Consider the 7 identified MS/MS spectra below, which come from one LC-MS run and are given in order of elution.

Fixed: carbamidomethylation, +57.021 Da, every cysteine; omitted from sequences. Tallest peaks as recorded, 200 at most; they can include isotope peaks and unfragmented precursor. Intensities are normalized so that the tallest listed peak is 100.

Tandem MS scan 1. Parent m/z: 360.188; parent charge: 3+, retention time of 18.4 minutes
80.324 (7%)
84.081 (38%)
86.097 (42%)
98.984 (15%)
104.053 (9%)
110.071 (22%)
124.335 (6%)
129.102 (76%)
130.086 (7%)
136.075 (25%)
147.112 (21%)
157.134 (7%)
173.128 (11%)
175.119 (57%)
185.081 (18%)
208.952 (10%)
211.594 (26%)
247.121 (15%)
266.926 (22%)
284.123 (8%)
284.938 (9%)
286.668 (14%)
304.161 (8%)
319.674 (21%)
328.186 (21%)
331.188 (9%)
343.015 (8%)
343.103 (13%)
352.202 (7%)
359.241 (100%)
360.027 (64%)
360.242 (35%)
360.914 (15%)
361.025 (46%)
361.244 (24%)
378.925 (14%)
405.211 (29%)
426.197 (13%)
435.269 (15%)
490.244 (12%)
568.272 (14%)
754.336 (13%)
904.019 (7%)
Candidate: VKPGEYTER (very high)
Chemical formula: C47H75N13O16 | Bonds covered: 7 of 8 | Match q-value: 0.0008 | Taxon: Bacillus atrophaeus
Peaks accounted for:
mz,ion
84.081,K-NH3 immonium
136.075,Y immonium
175.119,y1
284.123,internal PGE
304.161,y2
405.211,y3
426.197,y7²⁺
490.244,y8²⁺
568.272,y4
754.336,y6

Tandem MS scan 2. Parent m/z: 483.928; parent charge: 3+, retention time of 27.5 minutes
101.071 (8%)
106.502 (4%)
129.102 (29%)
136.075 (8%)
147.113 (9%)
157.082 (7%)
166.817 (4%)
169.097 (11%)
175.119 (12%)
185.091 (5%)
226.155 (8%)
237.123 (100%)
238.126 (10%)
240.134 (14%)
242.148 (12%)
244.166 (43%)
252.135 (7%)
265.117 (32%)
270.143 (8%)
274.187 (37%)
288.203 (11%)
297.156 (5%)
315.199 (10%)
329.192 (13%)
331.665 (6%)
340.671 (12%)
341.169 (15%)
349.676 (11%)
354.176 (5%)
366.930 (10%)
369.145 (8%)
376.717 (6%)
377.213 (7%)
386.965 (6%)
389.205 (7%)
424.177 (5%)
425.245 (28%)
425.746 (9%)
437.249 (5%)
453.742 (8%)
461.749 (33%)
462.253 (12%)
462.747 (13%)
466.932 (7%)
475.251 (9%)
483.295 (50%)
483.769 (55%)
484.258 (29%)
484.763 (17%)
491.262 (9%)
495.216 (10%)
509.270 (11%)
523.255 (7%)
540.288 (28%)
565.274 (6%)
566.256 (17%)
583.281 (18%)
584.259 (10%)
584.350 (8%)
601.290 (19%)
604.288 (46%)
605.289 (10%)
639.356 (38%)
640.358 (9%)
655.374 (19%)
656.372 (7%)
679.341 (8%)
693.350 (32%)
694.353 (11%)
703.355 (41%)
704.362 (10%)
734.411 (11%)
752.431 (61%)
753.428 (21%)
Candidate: QDKAASPPATPAAPK (very high)
Chemical formula: C63H104N18O21 | Bonds covered: 8 of 14 | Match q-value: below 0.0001 | Taxon: Bacillus atrophaeus
Peaks accounted for:
mz,ion
101.071,a1
129.102,y1-H2O
147.113,y1
226.155,y2-H2O
240.134,internal PAA
242.148,y5²⁺
244.166,y2
252.135,internal PAT-H2O
270.143,internal PAT
315.199,y3
340.671,b7-H2O²⁺
341.169,b7-NH3²⁺
349.676,b7²⁺
354.176,b3-H2O
376.717,y8²⁺
389.205,b8-H2O²⁺
425.245,y9²⁺
425.746,y9²⁺ 13C
509.270,internal PATPAA
583.281,b6-H2O
584.259,b6-NH3
584.350,y6
601.290,b6
655.374,y7
656.372,y7 13C
734.411,y8-H2O
752.431,y8
753.428,y8 13C

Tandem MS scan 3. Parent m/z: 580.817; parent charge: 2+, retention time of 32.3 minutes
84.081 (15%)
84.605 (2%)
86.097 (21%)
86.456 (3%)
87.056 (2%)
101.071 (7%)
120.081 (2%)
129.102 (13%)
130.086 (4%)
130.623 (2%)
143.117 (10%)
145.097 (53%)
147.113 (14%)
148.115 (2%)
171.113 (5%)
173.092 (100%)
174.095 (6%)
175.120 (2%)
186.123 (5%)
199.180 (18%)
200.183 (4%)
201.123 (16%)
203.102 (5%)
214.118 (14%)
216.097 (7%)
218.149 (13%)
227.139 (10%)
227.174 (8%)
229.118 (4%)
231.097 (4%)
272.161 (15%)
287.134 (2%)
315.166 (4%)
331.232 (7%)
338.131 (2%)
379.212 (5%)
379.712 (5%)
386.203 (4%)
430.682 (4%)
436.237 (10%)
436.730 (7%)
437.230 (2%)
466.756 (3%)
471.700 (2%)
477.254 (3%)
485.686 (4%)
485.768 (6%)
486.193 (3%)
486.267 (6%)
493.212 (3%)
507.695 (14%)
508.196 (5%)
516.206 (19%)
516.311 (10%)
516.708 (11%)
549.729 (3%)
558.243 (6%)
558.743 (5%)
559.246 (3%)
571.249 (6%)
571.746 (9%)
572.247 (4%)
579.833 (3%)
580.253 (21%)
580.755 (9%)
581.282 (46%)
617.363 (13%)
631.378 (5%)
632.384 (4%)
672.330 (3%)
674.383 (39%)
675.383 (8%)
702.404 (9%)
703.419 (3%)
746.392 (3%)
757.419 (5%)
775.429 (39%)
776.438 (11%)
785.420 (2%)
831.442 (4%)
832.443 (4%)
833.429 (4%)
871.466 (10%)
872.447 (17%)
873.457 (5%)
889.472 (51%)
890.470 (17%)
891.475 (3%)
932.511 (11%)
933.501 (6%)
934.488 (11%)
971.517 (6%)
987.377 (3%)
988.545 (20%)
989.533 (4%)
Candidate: TAVNTGTGQLAK (very high)
Chemical formula: C48H85N15O18 | Bonds covered: 9 of 11 | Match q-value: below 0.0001 | Taxon: Bacillus atrophaeus
Peaks accounted for:
mz,ion
84.081,K-NH3 immonium
86.097,L/I immonium
87.056,N immonium
101.071,Q immonium
129.102,y1-H2O
130.086,y1-NH3
143.117,internal AV-CO
145.097,a2
147.113,y1
148.115,y1 13C
171.113,internal AV
173.092,b2
174.095,b2 13C
186.123,internal VN-CO
201.123,y2-NH3
214.118,internal VN
216.097,internal NT
218.149,y2
272.161,b3
287.134,internal TGQ
315.166,internal VNT
331.232,y3
379.212,y8-H2O²⁺
379.712,y8-H2O²⁺ 13C
386.203,b4
436.237,y9-H2O²⁺
436.730,y9-NH3²⁺
437.230,y9-NH3²⁺ 13C
485.768,y10-H2O²⁺
486.267,y10-NH3²⁺
516.311,y5
617.363,y6
674.383,y7
675.383,y7 13C
757.419,y8-H2O
775.429,y8
776.438,y8 13C
871.466,y9-H2O
872.447,y9-NH3
873.457,y9-NH3 13C
889.472,y9
890.470,y9 13C
891.475,y9 13C2
971.517,y10-NH3
988.545,y10

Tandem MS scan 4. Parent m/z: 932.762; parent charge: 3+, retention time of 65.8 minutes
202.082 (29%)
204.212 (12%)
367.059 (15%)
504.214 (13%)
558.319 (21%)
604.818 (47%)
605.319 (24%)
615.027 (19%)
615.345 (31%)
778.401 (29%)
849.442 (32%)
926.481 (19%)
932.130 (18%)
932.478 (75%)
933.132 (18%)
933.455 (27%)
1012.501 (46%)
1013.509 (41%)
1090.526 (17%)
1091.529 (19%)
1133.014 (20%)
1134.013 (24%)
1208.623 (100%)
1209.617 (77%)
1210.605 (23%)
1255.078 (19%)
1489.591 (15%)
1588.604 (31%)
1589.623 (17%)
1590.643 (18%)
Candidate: SNSGWTSTDHTGEEVPVYAYGPGKEK (high)
Chemical formula: C122H178N32O44 | Bonds covered: 9 of 25 | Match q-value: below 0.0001 | Taxon: Bacillus atrophaeus
Peaks accounted for:
mz,ion
202.082,b2
558.319,y5
604.818,y11²⁺
605.319,y11²⁺ 13C
615.345,y6
778.401,y7
849.442,y8
1012.501,y9
1013.509,y9 13C
1133.014,y21²⁺
1208.623,y11
1209.617,y11 13C
1489.591,b14

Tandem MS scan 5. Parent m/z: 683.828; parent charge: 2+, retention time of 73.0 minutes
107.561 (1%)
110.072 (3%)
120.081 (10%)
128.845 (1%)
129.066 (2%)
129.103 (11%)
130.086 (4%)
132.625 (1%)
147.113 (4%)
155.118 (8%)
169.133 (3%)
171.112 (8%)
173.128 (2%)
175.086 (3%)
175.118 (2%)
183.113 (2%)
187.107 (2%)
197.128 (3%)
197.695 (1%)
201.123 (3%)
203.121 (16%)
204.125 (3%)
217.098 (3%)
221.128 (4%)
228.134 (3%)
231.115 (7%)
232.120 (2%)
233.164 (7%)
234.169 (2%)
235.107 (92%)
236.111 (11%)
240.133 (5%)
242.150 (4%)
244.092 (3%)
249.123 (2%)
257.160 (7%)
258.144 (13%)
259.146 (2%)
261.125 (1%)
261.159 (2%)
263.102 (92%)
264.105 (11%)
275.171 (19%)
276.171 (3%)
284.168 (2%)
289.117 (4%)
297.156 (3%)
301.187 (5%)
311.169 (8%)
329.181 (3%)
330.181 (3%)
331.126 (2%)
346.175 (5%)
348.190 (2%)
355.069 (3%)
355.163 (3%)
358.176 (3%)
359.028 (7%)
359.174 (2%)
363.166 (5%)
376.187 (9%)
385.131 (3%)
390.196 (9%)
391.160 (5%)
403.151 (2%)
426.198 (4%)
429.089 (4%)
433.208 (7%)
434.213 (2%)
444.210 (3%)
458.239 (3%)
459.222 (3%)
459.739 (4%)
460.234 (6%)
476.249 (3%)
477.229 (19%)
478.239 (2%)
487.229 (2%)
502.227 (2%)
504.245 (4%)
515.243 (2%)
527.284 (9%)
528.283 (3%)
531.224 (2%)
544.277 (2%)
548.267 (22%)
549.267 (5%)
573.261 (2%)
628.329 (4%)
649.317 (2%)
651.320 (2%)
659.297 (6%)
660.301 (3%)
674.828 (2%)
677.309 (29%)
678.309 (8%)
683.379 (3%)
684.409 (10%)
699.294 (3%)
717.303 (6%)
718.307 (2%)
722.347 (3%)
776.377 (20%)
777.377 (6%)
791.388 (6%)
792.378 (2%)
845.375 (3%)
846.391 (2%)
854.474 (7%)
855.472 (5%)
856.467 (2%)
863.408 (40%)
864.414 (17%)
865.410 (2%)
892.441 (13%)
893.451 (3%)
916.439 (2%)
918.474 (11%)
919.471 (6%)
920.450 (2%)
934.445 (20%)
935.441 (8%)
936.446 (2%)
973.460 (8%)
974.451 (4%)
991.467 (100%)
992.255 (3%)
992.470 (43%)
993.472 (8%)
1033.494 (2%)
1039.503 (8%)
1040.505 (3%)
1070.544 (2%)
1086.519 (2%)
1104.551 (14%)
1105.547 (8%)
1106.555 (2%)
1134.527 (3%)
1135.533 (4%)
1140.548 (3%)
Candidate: DFIGASVEASDQK (very high)
Chemical formula: C58H91N15O23 | Bonds covered: 11 of 12 | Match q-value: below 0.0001 | Taxon: Bacillus atrophaeus
Peaks accounted for:
mz,ion
120.081,F immonium
129.066,internal GA
129.103,y1-H2O
130.086,y1-NH3
147.113,y1
171.112,internal IG
187.107,internal SV
233.164,internal FI-CO
234.169,internal FI-CO 13C
235.107,a2
236.111,a2 13C
242.150,internal IGA
244.092,internal DQ
257.160,y2-H2O
258.144,y2-NH3
259.146,y2-NH3 13C
261.159,internal FI
263.102,b2
264.105,b2 13C
275.171,y2
276.171,y2 13C
329.181,internal IGAS
331.126,internal SDQ
348.190,a3
358.176,b3-H2O
376.187,b3
390.196,y3
433.208,b4
434.213,b4 13C
459.222,y4-H2O
476.249,a5
477.229,y4
487.229,y10-H2O²⁺
504.245,b5
548.267,y5
549.267,y5 13C
573.261,b6-H2O
659.297,y6-H2O
660.301,y6-H2O 13C
674.828,p-H2O²⁺
677.309,y6
678.309,y6 13C
776.377,y7
777.377,y7 13C
863.408,y8
864.414,y8 13C
865.410,y8 13C2
916.439,y9-H2O
934.445,y9
935.441,y9 13C
936.446,y9 13C2
973.460,y10-H2O
991.467,y10
992.470,y10 13C
993.472,y10 13C2
1104.551,y11
1105.547,y11 13C
1106.555,y11 13C2

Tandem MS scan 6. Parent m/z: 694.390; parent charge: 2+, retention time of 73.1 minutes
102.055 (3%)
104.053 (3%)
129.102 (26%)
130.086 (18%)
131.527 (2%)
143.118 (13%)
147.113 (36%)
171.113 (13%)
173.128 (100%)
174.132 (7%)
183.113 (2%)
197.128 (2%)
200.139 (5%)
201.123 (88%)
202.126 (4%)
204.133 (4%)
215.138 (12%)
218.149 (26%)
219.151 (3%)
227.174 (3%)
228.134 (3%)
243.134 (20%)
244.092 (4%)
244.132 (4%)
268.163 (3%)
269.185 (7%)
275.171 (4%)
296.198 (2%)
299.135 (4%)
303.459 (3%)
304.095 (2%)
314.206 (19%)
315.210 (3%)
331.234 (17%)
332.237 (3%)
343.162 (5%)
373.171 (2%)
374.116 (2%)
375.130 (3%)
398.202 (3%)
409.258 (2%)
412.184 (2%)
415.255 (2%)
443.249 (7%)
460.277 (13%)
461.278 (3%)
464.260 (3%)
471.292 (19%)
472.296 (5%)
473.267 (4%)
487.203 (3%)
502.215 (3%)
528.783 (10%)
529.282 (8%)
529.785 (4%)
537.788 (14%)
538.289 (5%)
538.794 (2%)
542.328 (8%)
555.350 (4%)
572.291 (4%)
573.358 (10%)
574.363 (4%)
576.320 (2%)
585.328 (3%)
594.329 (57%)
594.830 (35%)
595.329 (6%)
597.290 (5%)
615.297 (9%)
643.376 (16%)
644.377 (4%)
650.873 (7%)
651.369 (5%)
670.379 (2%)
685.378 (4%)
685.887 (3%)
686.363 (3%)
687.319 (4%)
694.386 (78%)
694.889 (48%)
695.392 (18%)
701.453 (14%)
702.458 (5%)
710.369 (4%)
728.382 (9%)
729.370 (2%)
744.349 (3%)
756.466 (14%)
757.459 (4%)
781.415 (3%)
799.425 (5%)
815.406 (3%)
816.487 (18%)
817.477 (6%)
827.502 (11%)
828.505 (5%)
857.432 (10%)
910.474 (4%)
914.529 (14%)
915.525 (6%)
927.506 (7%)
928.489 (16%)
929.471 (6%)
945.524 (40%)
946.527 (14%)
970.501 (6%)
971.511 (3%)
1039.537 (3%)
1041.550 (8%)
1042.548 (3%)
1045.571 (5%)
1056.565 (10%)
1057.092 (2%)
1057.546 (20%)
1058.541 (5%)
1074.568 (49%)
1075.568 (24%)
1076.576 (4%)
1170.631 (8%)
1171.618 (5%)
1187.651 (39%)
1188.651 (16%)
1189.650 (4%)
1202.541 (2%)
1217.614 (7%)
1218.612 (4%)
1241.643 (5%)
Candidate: SLLEEDKIELAK (very high)
Chemical formula: C61H106N14O22 | Bonds covered: 11 of 11 | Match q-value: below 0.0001 | Taxon: Bacillus atrophaeus
Peaks accounted for:
mz,ion
102.055,E immonium
129.102,y1-H2O
130.086,y1-NH3
147.113,y1
173.128,a2
174.132,a2 13C
183.113,b2-H2O
200.139,y2-H2O
201.123,b2
202.126,b2 13C
215.138,internal LE-CO
218.149,y2
219.151,y2 13C
227.174,internal LL
243.134,internal LE
296.198,b3-H2O
314.206,b3
315.210,b3 13C
331.234,y3
332.237,y3 13C
373.171,internal EDK
374.116,internal EED
415.255,a4
443.249,b4
460.277,y4
461.278,y4 13C
464.260,y8-H2O²⁺
473.267,y8²⁺
487.203,internal LEED
502.215,internal EEDK
528.783,y9-H2O²⁺
529.282,y9-H2O²⁺ 13C
529.785,y9-H2O²⁺ 13C2
537.788,y9²⁺
538.289,y9²⁺ 13C
538.794,y9²⁺ 13C2
555.350,y5-H2O
572.291,b5
573.358,y5
574.363,y5 13C
585.328,y10-H2O²⁺
594.329,y10²⁺
594.830,y10²⁺ 13C
595.329,y10²⁺ 13C2
650.873,y11²⁺
651.369,y11²⁺ 13C
685.378,p-H2O²⁺
687.319,b6
694.386,p²⁺
694.889,p²⁺ 13C
695.392,p²⁺ 13C2
701.453,y6
702.458,y6 13C
815.406,b7
816.487,y7
927.506,y8-H2O
928.489,b8
945.524,y8
946.527,y8 13C
1039.537,b9-H2O
1056.565,y9-H2O
1057.546,b9
1058.541,b9 13C
1074.568,y9
1075.568,y9 13C
1076.576,y9 13C2
1170.631,b10
1187.651,y10
1188.651,y10 13C
1189.650,y10 13C2
Apparently also in the isolation window: VAGDMSAITAPVAGK [z=2] - b2 171.113, y2 204.133, b3 228.134, y3 275.171, b4 343.162, y5 471.292, y6 542.328, y7 643.376, y8 756.466, y9 827.502, y10 914.529, y11 1045.571, y13 1217.614

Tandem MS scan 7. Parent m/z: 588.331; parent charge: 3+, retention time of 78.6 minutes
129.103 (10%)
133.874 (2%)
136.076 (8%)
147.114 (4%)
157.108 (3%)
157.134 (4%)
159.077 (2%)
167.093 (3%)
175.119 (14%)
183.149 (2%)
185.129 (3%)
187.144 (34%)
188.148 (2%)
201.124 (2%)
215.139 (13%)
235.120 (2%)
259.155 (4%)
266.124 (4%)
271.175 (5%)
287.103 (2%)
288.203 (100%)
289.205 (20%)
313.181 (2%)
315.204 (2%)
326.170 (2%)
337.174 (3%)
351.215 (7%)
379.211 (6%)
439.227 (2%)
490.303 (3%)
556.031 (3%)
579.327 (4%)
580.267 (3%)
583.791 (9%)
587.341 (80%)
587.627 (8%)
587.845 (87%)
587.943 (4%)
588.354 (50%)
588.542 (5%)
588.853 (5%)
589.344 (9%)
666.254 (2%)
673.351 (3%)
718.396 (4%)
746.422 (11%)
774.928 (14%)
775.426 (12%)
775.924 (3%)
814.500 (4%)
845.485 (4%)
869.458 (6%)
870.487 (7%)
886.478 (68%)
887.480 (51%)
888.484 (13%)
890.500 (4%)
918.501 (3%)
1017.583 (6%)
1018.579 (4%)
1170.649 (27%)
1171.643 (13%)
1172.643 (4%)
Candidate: TLLAGHPDIVGAQTLTR (high)
Chemical formula: C77H131N23O24 | Bonds covered: 7 of 16 | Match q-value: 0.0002 | Taxon: Bacillus atrophaeus
Peaks accounted for:
mz,ion
157.108,y1-H2O
175.119,y1
187.144,a2
188.148,a2 13C
215.139,b2
266.124,internal AGH
326.170,internal PDI
379.211,internal LAGH
490.303,y4
718.396,y14²⁺
746.422,y7
774.928,y15²⁺
775.426,y15²⁺ 13C
775.924,y15²⁺ 13C2
845.485,y8
918.501,b9
1017.583,b10
1018.579,b10 13C
1170.649,y11
1171.643,y11 13C
1172.643,y11 13C2

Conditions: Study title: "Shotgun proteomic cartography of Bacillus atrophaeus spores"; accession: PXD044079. Derived from Bacillus atrophaeus ATCC 9372. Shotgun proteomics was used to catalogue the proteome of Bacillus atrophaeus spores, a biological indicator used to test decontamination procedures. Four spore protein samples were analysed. Proteins were cut into peptides with trypsin. MS/MS acquired on Q Exactive HF.